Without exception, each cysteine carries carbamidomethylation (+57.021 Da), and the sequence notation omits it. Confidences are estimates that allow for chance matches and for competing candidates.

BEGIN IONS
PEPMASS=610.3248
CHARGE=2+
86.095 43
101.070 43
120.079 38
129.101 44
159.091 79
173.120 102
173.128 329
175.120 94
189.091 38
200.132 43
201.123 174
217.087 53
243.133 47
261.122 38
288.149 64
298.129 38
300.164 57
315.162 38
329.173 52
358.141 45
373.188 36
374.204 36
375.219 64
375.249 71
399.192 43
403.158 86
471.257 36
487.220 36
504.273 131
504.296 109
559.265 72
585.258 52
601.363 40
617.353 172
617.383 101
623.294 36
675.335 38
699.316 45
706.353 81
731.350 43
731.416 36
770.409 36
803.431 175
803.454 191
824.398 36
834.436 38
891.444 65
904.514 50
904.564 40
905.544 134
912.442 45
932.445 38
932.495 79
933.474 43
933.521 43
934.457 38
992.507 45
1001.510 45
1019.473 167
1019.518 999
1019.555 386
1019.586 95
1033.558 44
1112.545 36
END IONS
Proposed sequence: TVSEWLESIR
Posterior probability: 0.90
Modified residues: none | Chemical formula: C54H86N14O18 | Calculated mass: 1218.6245 Da | Explained intensity: 44% | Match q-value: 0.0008 | Source protein: Ephrin type-A receptor 1 (EPHA1, P21709) | Protein positions: 917-926 | Measured neutral mass: 1218.635 Da | Order taken from the database: T1-V2, E7-S8
Annotated peaks:
86.095 → imm L/I
159.091 → imm W
173.128 → a2
175.120 → y1
201.123 → b2
243.133 → internal LE
399.192 → b4-H2O
504.273 → y4
585.258 → b5-H2O
617.353 → y5
803.431 → y6
932.445 → b8
932.495 → y7
1001.510 → y8-H2O
1019.518 → y8

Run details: The biological source of the sample is Homo sapiens. Shotgun proteome profiling of a human induced pluripotent stem cell line using a long monolithic silica C18 column without prefractionation. Replicate injections were measured to build a protein database; no experimental comparison is designed. Sample details: material: induced pluripotent stem cells; strain: 32R1-P32. The peptides come from proteins digested with trypsin. Mass spectrometer used: TripleTOF 5600.